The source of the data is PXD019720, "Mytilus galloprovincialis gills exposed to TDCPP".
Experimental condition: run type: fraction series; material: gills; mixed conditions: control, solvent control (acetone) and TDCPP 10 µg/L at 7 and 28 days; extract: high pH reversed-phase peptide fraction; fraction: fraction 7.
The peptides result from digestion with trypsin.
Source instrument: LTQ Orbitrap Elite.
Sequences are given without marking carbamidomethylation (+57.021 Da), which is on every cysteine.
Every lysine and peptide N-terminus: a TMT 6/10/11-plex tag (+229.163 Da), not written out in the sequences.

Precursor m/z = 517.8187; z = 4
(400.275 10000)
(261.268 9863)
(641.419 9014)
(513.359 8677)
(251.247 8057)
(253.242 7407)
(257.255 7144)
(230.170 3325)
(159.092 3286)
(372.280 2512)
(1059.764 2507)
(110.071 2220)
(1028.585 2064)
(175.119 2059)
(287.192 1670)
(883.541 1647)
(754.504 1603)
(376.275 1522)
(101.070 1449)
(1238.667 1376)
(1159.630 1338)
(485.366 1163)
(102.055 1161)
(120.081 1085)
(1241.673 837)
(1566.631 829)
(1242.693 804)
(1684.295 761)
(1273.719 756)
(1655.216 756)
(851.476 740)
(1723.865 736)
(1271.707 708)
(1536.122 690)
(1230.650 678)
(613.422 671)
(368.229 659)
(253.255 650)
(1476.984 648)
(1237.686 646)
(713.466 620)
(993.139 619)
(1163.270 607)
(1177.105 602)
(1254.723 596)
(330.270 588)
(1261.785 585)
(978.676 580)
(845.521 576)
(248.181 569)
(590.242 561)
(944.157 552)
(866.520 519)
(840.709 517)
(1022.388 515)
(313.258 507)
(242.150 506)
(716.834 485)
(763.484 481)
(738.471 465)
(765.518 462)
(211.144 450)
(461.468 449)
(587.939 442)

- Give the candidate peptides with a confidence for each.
  1. GIIQLEWEHKK (near certain)

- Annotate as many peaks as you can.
  101.070	imm(Q)
102.055	imm(E)
110.071	imm(H)
159.092	imm(W)
230.170	intact tag
287.192	b1
372.280	a2
376.275	y1
400.275	b2
485.366	a3
513.359	b3
613.422	a4
641.419	b4
754.504	b5
866.520	b6-NH3
883.541	b6

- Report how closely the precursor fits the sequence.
  theoretical_mz=517.8185; error=+0.4 ppm.

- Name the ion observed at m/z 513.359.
  The annotation at m/z 513.359 is b3, which stands for the first 3 residues (GII), charge 1+.